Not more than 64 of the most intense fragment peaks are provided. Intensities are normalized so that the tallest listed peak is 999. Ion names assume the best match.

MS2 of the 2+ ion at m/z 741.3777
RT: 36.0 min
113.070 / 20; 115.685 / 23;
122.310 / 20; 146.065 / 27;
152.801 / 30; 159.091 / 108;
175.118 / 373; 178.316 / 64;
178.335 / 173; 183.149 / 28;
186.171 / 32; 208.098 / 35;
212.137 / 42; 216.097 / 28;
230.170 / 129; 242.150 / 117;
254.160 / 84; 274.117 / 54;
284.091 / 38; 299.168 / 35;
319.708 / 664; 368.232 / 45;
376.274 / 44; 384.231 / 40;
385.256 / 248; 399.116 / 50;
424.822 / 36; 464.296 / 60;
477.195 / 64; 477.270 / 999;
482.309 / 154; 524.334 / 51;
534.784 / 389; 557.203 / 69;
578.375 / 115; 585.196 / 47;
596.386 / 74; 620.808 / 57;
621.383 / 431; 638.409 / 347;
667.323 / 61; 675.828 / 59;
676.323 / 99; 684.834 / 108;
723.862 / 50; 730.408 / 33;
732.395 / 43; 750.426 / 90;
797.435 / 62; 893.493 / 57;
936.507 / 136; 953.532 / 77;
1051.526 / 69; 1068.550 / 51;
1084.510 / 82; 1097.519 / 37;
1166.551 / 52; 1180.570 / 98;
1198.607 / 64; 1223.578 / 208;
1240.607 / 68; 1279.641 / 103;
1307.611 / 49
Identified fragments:
- 175.118: y1
- 385.256: y3
- 638.409: y5
- 384.231: y6^2+
- 953.532: y7
- 477.270: y7^2+
- 1068.550: y8
- 534.784: y8^2+
- 1240.607: y10
- 620.808: y10^2+
- 684.834: y11^2+
- 242.150: b2
- 299.168: b3
- 368.232: y3-17
- 524.334: y4-17
- 621.383: y5-17
- 750.426: y6-17
- 936.507: y7-17
- 1051.526: y8-17
- 1166.551: y9-17
- 1223.578: y10-17
- 675.828: y11-18^2+
- 676.323: y11-17^2+
- 254.160: int(PR)
- 464.296: int(PRPL)
- 159.091: W immonium
Candidate: IQGDDWEPRPLR
Confidence in the match: very strong
Calculated mass: 1480.7423 Da
Error: -1.0 ppm
Explained intensity: 61%
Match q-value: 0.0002
From protein: BAG family molecular chaperone regulator 3 (BAG3, O95817)
Protein's organism: Homo sapiens
Order not fixed by the main ion series: P8-R9, P10-L11

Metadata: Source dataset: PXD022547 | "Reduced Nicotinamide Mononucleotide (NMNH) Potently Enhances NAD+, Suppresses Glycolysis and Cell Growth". The specimen is from Homo sapiens. Conditions of this sample: material: cultured cells. The digest was prepared with trypsin. Run on Orbitrap Fusion Lumos, fragmented with HCD.